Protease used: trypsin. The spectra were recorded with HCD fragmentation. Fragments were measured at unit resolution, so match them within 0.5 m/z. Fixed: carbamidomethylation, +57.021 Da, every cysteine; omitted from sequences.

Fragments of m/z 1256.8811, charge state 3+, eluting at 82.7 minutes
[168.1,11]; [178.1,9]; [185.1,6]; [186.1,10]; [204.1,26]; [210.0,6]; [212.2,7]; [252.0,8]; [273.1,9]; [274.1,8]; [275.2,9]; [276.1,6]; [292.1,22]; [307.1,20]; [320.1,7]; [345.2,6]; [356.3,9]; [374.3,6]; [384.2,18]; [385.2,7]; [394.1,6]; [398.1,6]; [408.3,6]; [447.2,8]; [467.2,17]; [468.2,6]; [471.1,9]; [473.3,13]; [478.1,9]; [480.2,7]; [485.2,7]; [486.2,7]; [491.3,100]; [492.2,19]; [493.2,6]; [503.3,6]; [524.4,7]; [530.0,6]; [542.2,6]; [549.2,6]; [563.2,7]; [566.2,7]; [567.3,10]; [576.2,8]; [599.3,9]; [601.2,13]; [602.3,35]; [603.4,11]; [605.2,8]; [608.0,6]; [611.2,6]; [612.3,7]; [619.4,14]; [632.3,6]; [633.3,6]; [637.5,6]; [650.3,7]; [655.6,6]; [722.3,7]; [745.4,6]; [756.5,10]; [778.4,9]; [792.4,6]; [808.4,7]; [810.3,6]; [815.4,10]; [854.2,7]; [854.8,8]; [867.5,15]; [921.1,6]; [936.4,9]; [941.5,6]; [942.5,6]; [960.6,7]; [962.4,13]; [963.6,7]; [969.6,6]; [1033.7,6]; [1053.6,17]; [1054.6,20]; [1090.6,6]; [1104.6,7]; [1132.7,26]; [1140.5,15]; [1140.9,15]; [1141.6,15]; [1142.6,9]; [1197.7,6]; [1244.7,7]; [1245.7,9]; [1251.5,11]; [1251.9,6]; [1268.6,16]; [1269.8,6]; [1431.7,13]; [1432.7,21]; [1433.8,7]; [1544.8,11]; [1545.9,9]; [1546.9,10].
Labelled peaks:
y2 307.1
y4 491.3
y5 619.4
y7 867.5
y9 1053.6
y10 1140.5
y11 1268.6
y12 1431.7
y13 1544.8
b2 185.1
b4 384.2
b5 485.2
b6 542.2
b7 655.6
b8 815.4
b9 962.4
b10 1033.7
b11 1132.7
y4-H2O 473.3
y5-H2O 601.2
y5-NH3 602.3
y22-H2O^2 1245.7
b5-H2O 467.2
b6-H2O 524.4
b7-H2O 637.5
b20-H2O^2 1054.6
a4 356.3
b4 M+1 385.2
y4 M+1 492.2
y5-NH3 M+1 603.4
y11 M+1 1269.8
y13 M+1 1545.9
Best match: PSAQTGICM[+15.9949]AVEGDNCVFDGVIYQSGETFQPSCK
Certainty: 0.99
Elemental formula: C158H242N42O57S4
Monoisotopic mass: 3767.6212 Da
Error: +0.1 ppm
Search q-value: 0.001
Peptide ends: one end was not made by the enzyme